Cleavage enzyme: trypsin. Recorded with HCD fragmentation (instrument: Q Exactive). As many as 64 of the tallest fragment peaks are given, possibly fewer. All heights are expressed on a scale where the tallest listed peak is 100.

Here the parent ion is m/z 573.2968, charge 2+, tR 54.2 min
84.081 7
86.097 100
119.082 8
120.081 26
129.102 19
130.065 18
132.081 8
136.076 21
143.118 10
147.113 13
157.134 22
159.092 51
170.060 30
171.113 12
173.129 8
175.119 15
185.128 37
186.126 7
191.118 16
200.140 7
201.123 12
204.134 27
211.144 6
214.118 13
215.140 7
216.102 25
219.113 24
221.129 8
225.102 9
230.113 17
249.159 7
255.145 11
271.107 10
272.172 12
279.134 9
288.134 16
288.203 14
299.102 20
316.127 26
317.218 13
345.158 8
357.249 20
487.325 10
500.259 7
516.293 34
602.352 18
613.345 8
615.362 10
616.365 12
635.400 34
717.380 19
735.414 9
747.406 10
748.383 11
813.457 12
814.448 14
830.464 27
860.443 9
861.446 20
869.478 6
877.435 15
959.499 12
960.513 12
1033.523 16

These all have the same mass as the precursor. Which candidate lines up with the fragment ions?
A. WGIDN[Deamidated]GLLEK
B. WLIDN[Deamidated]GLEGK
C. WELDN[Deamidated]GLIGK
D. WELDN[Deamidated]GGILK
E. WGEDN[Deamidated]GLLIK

Choice C (WELDN[Deamidated]GLIGK). Match counts for b and y ions: 2 for A, 3 for B, 9 for C, 7 for D and 2 for E.

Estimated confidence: 99%
What each peak is:
mz,ion
84.081,Imm-K-17
86.097,Imm-L/I
129.102,y(1)-18
147.113,y(1)
159.092,Imm-W
186.126,y(2)-18
204.134,y(2)
288.134,a(2)
316.127,b(2)
317.218,y(3)
487.325,y(5)
602.352,y(6)
717.380,y(7)
830.464,y(8)
959.499,y(9)